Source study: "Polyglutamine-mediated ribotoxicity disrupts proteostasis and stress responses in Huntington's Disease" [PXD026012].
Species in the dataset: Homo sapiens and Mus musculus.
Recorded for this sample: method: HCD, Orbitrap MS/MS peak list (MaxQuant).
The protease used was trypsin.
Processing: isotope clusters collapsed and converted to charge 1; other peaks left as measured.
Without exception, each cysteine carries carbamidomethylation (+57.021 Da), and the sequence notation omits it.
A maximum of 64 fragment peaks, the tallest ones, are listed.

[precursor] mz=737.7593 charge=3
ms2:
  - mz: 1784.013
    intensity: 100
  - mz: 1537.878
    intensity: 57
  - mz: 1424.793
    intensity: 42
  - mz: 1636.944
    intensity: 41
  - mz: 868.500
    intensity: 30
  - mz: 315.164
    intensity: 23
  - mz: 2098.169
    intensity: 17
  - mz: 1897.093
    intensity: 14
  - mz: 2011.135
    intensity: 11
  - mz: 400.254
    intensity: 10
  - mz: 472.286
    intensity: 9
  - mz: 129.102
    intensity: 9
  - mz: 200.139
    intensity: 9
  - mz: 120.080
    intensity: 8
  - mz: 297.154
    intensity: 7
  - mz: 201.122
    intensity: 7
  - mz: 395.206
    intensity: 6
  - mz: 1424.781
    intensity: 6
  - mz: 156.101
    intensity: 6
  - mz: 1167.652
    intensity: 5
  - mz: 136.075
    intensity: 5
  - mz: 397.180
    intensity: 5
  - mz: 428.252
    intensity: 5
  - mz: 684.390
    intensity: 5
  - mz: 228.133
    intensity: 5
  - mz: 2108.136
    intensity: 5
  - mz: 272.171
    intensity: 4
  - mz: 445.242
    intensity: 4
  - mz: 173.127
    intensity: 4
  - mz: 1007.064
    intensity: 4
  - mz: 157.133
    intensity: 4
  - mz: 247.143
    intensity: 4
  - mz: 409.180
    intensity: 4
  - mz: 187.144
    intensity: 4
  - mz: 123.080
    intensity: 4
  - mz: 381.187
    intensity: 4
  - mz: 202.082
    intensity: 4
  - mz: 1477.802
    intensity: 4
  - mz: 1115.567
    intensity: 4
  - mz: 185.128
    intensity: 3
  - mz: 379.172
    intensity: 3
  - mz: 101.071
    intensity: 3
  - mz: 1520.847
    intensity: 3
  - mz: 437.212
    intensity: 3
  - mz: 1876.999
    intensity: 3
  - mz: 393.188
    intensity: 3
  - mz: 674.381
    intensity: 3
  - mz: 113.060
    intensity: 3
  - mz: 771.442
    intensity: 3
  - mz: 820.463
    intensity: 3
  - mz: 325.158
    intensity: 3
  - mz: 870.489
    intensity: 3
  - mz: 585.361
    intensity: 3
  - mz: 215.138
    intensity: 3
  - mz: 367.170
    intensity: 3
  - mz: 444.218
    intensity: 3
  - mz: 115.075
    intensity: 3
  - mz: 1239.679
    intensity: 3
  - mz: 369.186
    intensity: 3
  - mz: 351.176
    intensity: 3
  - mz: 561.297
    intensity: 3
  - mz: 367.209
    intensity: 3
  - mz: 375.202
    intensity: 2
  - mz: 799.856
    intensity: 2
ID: LSNIFVIGK[+72.0211]GNKPWISLPR
How sure: 65%
Not ruled out: LSNIFVIGKGNK[+72.0211]PWISLPR, 10%
Localization is not certain.
Peaks accounted for for the first candidate: immonium F at 120.080, a2 at 173.127, b2 at 201.122, internal SN at 202.082, y4-NH3^2+ at 228.133, internal FV at 247.143, y2 at 272.171, b3-H2O at 297.154, b3 at 315.164, internal NIF at 375.202, a4 at 400.254, b4 at 428.252, y4 at 472.286, b6 at 674.381, y11^2+ at 684.390, y6 at 771.442, y7 at 868.500, b15^2+ at 870.489, y10 at 1167.652, y12 at 1424.793, y13-NH3 at 1520.847, y13 at 1537.878, y14 at 1636.944, y15 at 1784.013, y16 at 1897.093, y17 at 2011.135, y18 at 2098.169